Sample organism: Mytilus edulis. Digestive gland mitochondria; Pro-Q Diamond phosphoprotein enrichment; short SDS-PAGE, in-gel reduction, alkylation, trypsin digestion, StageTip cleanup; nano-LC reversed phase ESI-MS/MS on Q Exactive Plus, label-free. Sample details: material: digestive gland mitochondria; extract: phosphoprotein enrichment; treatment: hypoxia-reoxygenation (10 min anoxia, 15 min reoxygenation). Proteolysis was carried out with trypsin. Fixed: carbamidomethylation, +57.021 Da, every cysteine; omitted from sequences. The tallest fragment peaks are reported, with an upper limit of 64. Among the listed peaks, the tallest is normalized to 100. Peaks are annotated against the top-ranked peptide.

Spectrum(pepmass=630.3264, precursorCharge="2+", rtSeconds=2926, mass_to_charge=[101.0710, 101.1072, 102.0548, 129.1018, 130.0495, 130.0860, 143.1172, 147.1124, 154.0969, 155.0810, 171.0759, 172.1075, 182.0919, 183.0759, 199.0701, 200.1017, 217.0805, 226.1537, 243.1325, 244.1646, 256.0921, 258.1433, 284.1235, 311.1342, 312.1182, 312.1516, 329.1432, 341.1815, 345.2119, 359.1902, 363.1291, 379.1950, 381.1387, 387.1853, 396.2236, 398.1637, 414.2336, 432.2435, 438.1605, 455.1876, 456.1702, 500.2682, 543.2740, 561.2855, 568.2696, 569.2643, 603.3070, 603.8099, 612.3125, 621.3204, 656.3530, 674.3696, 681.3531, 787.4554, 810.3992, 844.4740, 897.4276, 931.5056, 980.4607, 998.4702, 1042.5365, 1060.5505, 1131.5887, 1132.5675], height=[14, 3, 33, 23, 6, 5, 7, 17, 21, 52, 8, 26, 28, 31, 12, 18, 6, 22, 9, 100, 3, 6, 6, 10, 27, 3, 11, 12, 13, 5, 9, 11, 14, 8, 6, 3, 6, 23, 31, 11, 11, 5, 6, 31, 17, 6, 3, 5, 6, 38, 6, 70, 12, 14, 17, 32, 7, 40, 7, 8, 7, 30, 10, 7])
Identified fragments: 147.1124 = y1, 244.1646 = y2, 345.2119 = y3, 432.2435 = y4, 561.2855 = y5, 674.3696 = y6, 787.4554 = y7, 844.4740 = y8, 931.5056 = y9, 1060.5505 = y10, 1131.5887 = y11, 200.1017 = b2, 329.1432 = b3, 129.1018 = y1-H2O, 130.0860 = y1-NH3, 226.1537 = y2-H2O, 414.2336 = y4-H2O, 543.2740 = y5-H2O, 656.3530 = y6-H2O, 1042.5365 = y10-H2O, 182.0919 = b2-H2O, 183.0759 = b2-NH3, 311.1342 = b3-H2O, 312.1182 = b3-NH3, 398.1637 = b4-H2O, 455.1876 = b5-H2O, 456.1702 = b5-NH3, 568.2696 = b6-H2O, 681.3531 = b7-H2O, 810.3992 = b8-H2O, 897.4276 = b9-H2O, 998.4702 = b10-H2O, 101.0710 = a1, 172.1075 = a2, 621.3204 = p-H2O²⁺, 199.0701 = internal ES-H2O, 217.0805 = internal ES, 243.1325 = internal LE, 258.1433 = internal SGI, 387.1853 = internal ESGI, 101.1072 = imm. K, 102.0548 = imm. E
Likeliest peptide: QAESGILESTPK [99%]
PTMs: none | Chemical formula: C53H90N14O21 | Monoisotopic mass: 1258.6405 Da | Explained intensity: 78% | Bond coverage: 11 of 11 | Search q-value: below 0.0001 | Source protein: LIM zinc-binding domain-containing protein (MEDL_68102, A0A8S3VFX6) | Location: 475-486 | Order not fixed by the main ion series: none